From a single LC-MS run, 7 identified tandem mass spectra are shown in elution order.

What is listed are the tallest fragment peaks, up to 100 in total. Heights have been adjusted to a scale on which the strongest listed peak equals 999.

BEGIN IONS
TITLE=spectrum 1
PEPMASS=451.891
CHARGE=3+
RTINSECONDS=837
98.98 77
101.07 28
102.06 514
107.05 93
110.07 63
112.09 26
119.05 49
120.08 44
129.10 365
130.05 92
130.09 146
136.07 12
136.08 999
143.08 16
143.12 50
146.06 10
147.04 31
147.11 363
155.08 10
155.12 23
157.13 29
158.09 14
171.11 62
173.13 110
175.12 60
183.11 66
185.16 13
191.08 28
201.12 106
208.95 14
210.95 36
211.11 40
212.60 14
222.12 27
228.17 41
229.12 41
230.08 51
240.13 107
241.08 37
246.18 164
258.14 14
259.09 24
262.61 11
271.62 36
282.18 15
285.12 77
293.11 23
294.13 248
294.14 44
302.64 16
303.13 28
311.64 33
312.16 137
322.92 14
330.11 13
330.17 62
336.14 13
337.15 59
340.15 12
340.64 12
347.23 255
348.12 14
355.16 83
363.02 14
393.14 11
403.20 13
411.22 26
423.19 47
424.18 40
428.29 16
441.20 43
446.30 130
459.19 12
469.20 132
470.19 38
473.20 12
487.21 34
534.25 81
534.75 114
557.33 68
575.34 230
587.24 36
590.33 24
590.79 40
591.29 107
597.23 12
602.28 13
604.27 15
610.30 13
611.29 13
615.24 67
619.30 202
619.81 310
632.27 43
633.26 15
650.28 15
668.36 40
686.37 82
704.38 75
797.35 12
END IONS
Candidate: EKDNYEEVTVK
Probability: 0.99
Species: Roseburia intestinalis
Stretches of unproven order: E1-K2, D3-N4
Explained peaks: 102.06 (a1); 129.10 (y1-18); 130.09 (y1-17); 136.08 (Y immonium); 147.11 (y1); 173.13 (VT-28 internal); 183.11 (VT-18 internal); 201.12 (VT internal); 211.11 (EV-18 internal); 228.17 (y2-18); 229.12 (EV internal); 230.08 (DN internal); 240.13 (b2-18); 241.08 (EE-18 internal); 246.18 (y2); 258.14 (b2); 259.09 (EE internal); 293.11 (YE internal); 312.16 (EVT-18 internal); 330.17 (EVT internal); 347.23 (y3); 355.16 (b3-18); 393.14 (DNY internal); 428.29 (y4-18); 446.30 (y4); 469.20 (b4-18); 470.19 (b4-17); 487.21 (b4); 557.33 (y5-18); 575.34 (y5); 604.27 (b10^2); 632.27 (b5-18); 650.28 (b5); 686.37 (y6-18); 704.38 (y6)

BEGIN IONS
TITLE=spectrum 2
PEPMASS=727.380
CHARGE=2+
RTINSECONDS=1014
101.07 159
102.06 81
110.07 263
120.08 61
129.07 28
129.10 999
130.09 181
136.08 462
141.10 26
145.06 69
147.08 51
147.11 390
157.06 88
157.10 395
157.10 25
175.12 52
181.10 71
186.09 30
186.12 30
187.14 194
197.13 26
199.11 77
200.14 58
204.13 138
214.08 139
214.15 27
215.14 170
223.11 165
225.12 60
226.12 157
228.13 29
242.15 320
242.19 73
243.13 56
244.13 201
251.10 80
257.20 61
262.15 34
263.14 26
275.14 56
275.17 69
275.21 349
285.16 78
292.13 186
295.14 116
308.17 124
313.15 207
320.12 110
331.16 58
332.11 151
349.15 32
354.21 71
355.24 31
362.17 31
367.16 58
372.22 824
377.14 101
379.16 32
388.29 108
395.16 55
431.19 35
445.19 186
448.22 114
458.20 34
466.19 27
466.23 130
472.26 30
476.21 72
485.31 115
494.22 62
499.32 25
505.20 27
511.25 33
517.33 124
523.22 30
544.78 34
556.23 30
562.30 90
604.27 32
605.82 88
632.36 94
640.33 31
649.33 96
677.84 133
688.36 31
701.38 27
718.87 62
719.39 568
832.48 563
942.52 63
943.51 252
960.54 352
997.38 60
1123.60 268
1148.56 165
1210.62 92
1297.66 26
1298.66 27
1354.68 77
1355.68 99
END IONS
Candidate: VGSSYQISDEIKK
Probability: 0.99
Species: Roseburia intestinalis
Stretches of unproven order: none
Explained peaks: 101.07 (Q immonium); 102.06 (E immonium); 129.10 (a2); 130.09 (y1-17); 136.08 (Y immonium); 145.06 (GS internal); 147.11 (y1); 157.10 (b2); 214.15 (QI-28 internal); 215.14 (EI-28 internal); 223.11 (SY-28 internal); 225.12 (EI-18 internal); 226.12 (b3-18); 242.15 (QI internal); 242.19 (IK internal); 243.13 (EI internal); 244.13 (b3); 251.10 (SY internal); 257.20 (y2-18); 275.21 (y2); 292.13 (YQ internal); 313.15 (b4-18); 331.16 (b4); 332.11 (SDE internal); 379.16 (SYQ internal); 388.29 (y3); 395.16 (GSSY internal); 445.19 (ISDE internal); 466.19 (SSYQ internal); 466.23 (a5); 472.26 (y8-17^2); 476.21 (b5-18); 494.22 (b5); 499.32 (y4-18); 517.33 (y4); 562.30 (y9^2); 604.27 (b6-18); 605.82 (y10^2); 632.36 (y5); 640.33 (y11-18^2); 649.33 (y11^2); 677.84 (y12^2); 701.38 (y6-18); 718.87 (precursor-17^2); 719.39 (y6); 832.48 (y7); 942.52 (y8-18); 943.51 (y8-17); 960.54 (y8); 1123.60 (y9); 1210.62 (y10); 1297.66 (y11); 1298.66 (y11 iso1); 1354.68 (y12); 1355.68 (y12 iso1)

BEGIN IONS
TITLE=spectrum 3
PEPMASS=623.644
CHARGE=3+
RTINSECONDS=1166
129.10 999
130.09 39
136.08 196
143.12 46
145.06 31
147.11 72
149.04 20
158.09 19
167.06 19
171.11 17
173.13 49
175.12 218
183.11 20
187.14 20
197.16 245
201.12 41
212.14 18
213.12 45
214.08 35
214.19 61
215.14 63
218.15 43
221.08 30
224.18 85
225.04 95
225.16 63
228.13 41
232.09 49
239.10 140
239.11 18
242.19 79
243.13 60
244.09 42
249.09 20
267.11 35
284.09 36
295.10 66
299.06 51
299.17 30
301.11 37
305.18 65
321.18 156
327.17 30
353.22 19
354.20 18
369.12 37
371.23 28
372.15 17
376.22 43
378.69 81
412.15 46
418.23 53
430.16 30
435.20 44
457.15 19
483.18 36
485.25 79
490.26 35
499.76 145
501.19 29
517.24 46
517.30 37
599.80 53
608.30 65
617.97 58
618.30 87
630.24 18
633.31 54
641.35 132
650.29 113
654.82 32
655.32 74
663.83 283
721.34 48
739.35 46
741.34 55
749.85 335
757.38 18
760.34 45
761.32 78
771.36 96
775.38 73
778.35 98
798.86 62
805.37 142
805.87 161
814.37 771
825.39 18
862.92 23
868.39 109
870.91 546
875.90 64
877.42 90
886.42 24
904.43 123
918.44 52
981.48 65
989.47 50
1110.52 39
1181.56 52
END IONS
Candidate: KIEGDQAEIEDRFYR
Probability: 0.99
Species: Roseburia intestinalis
Stretches of unproven order: A7-E8, I9-E10, F13-Y14
Explained peaks: 136.08 (Y immonium); 158.09 (y1-17); 175.12 (y1); 214.19 (a2); 215.14 (IE-28 internal); 224.18 (b2-18); 225.16 (b2-17); 242.19 (b2); 243.13 (IE internal); 244.09 (DQ internal); 301.11 (GDQ internal); 321.18 (y4^2); 327.17 (b6-18^2); 353.22 (b3-18); 354.20 (b3-17); 371.23 (b3); 372.15 (GDQA internal); 378.69 (y5^2); 430.16 (EGDQ internal); 485.25 (y3); 499.76 (y7^2); 599.80 (y9^2); 617.97 (precursor-17^3); 618.30 (precursor-17^3 iso1); 641.35 (y4); 654.82 (y10-18^2); 655.32 (y10-17^2); 663.83 (y10^2); 721.34 (y11^2); 739.35 (y5-17); 741.34 (y12-17^2); 749.85 (y12^2); 805.37 (y13-18^2); 805.87 (y13-18^2 iso1); 814.37 (y13^2); 868.39 (y6-17); 870.91 (y14^2); 981.48 (y7-17); 1110.52 (y8-17); 1181.56 (y9-17)

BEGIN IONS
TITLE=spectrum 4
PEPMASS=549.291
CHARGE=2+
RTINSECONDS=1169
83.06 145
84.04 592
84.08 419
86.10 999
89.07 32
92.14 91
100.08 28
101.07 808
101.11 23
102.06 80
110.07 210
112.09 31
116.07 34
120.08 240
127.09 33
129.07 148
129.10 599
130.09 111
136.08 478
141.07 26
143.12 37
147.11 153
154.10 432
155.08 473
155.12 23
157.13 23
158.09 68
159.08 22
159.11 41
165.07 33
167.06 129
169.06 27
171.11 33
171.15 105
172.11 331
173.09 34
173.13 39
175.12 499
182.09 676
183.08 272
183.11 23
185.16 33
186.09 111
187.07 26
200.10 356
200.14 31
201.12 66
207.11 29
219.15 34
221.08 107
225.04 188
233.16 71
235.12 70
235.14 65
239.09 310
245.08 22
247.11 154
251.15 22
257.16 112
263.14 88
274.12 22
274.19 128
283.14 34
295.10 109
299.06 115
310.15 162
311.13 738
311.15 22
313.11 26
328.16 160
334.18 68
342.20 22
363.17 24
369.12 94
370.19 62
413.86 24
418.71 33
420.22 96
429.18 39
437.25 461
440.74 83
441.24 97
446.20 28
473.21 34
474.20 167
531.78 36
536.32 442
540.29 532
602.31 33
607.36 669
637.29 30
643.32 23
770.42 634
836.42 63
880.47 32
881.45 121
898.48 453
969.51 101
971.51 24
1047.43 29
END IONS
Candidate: QAQYAVYVR
Probability: 0.99
Species: Roseburia intestinalis
Stretches of unproven order: none
Explained peaks: 84.04 (Q-17 immonium); 101.07 (a1); 112.09 (R-17 immonium); 136.08 (Y immonium); 143.12 (AV-28 internal); 158.09 (y1-17); 171.11 (AV internal); 172.11 (a2); 175.12 (y1); 182.09 (b2-18); 183.08 (b2-17); 200.10 (b2); 235.14 (VY-28 internal); 257.16 (y2-17); 263.14 (VY internal); 274.19 (y2); 310.15 (b3-18); 311.13 (b3-17); 328.16 (b3); 334.18 (YAV internal); 363.17 (AQY internal); 420.22 (y3-17); 437.25 (y3); 473.21 (b4-18); 474.20 (b4-17); 536.32 (y4); 540.29 (precursor-18^2); 607.36 (y5); 643.32 (b6-18); 770.42 (y6); 881.45 (y7-17); 898.48 (y7); 969.51 (y8)

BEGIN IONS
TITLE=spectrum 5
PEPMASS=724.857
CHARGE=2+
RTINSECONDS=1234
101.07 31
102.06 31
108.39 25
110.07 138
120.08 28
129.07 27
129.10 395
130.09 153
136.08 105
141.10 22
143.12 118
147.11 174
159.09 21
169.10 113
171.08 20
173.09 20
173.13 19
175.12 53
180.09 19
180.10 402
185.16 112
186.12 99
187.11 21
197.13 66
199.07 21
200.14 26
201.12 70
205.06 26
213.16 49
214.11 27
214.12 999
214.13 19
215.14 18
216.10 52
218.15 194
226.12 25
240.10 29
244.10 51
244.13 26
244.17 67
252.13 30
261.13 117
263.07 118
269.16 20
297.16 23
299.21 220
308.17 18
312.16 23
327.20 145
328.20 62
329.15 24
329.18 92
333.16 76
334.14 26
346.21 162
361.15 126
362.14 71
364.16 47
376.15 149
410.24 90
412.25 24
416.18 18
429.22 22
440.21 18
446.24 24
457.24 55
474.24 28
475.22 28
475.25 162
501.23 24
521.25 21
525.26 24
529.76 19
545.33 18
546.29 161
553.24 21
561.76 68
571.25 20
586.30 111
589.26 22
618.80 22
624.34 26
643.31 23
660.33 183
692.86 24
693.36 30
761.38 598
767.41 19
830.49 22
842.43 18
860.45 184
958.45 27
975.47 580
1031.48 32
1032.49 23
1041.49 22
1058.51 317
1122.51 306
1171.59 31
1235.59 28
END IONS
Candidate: GGVIM[Oxidation]DVTNAEQAK
Probability: 0.99
Species: Roseburia intestinalis
Stretches of unproven order: G1-V3
Explained peaks: 101.07 (Q immonium); 102.06 (E immonium); 129.10 (y1-18); 130.09 (y1-17); 147.11 (y1); 185.16 (VI-28 internal); 186.12 (a3); 200.14 (y2-18); 201.12 (y2-17); 213.16 (VI internal); 214.12 (b3); 216.10 (TN internal); 218.15 (y2); 261.13 (IM[Oxidation] internal); 263.07 (M[Oxidation]D internal); 299.21 (a4); 327.20 (b4); 328.20 (y3-18); 329.15 (AEQ internal); 329.18 (y3-17); 346.21 (y3); 362.14 (M[Oxidation]DV internal); 376.15 (IM[Oxidation]D internal); 410.24 (b5-64); 416.18 (TNAE internal); 446.24 (a5); 457.24 (y4-18); 474.24 (b5); 475.22 (VIM[Oxidation]D internal); 475.25 (y4); 525.26 (b6-64); 529.76 (y10-64^2); 546.29 (y5); 553.24 (y10-17^2); 561.76 (y10^2); 571.25 (b6-18); 589.26 (b6); 624.34 (b7-64); 643.31 (y6-17); 660.33 (y6); 692.86 (precursor-64^2); 693.36 (precursor-64^2 iso1); 761.38 (y7); 842.43 (y8-18); 860.45 (y8); 958.45 (y9-17); 975.47 (y9); 1058.51 (y10-64); 1122.51 (y10); 1171.59 (y11-64); 1235.59 (y11)

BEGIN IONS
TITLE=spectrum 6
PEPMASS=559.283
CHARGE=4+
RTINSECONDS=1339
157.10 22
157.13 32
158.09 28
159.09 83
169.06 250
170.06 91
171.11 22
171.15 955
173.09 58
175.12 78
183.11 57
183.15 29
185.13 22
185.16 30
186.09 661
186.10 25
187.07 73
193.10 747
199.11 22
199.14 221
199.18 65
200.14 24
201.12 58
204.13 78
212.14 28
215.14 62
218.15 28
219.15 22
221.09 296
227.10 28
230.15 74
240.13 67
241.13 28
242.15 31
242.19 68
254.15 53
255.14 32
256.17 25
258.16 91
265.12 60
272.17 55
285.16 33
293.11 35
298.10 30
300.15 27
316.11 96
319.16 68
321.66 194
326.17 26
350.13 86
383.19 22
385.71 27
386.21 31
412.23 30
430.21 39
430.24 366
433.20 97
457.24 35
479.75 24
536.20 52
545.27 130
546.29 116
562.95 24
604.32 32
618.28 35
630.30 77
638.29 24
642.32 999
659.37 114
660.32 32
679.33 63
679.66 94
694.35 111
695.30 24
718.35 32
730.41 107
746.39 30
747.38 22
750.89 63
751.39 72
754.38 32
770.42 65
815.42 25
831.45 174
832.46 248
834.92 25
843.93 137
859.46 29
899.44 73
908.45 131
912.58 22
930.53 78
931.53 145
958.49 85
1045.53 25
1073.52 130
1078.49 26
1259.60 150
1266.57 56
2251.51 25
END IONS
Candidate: VVGYEGEIKWDSTKPDGTPR
Probability: 0.99
Species: Roseburia intestinalis
Stretches of unproven order: S12-T13, G17-T18
Explained peaks: 157.10 (VG internal); 158.09 (y1-17); 159.09 (W immonium); 169.06 (EG-18 internal); 171.11 (TP-28 internal); 171.15 (a2); 175.12 (y1); 187.07 (EG internal); 193.10 (GY-28 internal); 199.11 (TP internal); 199.14 (b2); 212.14 (TK-18 internal); 221.09 (GY internal); 230.15 (TK internal); 242.19 (IK internal); 255.14 (y2-17); 256.17 (b3); 265.12 (YE-28 internal); 272.17 (y2); 293.11 (YE internal); 298.10 (EGE-18 internal); 300.15 (GEI internal); 316.11 (EGE internal); 321.66 (y6^2); 350.13 (GYE internal); 385.71 (y7^2); 412.23 (y4-18); 430.21 (KWD internal); 430.24 (y4); 479.75 (y9^2); 545.27 (y5); 562.95 (y15^3); 630.30 (y11^2); 642.32 (y6); 660.32 (y17^3); 679.33 (y18^3); 679.66 (y18^3 iso1); 694.35 (y12^2); 750.89 (y13^2); 751.39 (y13^2 iso1); 770.42 (y7); 815.42 (y14^2); 834.92 (y15-18^2); 843.93 (y15^2); 899.44 (y16-18^2); 908.45 (y16^2); 958.49 (y9); 1073.52 (y10); 1259.60 (y11)

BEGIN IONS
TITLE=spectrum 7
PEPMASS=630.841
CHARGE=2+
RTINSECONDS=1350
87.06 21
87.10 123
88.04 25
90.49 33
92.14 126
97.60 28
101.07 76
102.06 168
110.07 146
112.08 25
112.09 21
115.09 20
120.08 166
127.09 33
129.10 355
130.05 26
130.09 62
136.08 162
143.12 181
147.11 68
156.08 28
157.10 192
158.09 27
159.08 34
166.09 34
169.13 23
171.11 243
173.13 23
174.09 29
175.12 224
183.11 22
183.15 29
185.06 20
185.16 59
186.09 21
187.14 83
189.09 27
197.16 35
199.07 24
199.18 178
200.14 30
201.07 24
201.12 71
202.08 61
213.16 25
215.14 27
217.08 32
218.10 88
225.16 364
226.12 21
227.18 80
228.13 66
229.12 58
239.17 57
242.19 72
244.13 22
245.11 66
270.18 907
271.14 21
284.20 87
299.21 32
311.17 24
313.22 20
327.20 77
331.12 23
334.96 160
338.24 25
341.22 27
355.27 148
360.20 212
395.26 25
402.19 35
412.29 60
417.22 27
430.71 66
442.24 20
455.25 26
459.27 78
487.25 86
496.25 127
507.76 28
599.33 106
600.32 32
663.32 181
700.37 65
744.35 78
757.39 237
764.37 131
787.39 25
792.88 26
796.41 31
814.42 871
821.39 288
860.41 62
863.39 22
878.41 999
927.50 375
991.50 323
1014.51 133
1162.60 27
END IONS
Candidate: VGILGGTGM[Oxidation]VGQR
Probability: 0.99
Species: Roseburia intestinalis
Stretches of unproven order: V1-G2, G8-M9, G11-Q12
Explained peaks: 101.07 (Q immonium); 112.09 (R-17 immonium); 129.10 (a2); 143.12 (GI-28 internal); 157.10 (b2); 158.09 (y1-17); 159.08 (GT internal); 171.11 (GI internal); 175.12 (y1); 186.09 (GQ internal); 199.18 (IL-28 internal); 227.18 (IL internal); 228.13 (LGG internal); 242.19 (a3); 270.18 (b3); 284.20 (GIL internal); 341.22 (GILG internal); 360.20 (y3); 402.19 (y8-18^2); 430.71 (y9-18^2); 442.24 (y4-17); 459.27 (y4); 487.25 (y10-18^2); 496.25 (y10^2); 599.33 (y6-64); 663.32 (y6); 700.37 (y7-64); 757.39 (y8-64); 764.37 (y7); 814.42 (y9-64); 821.39 (y8); 860.41 (y9-18); 878.41 (y9); 927.50 (y10-64); 991.50 (y10)

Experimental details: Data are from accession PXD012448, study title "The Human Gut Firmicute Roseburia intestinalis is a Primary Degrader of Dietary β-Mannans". Origin (species): Roseburia intestinalis L1-82. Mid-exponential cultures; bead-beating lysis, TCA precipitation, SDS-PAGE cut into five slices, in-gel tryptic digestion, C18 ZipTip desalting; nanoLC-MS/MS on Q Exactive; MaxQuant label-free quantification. The sample: strain: L1-82; genome: PRJNA30005; medium: YCFA with 0.5% acetylated galactoglucomannan; time: mid-exponential phase. enzyme=trypsin. Run on Q Exactive, fragmented with HCD.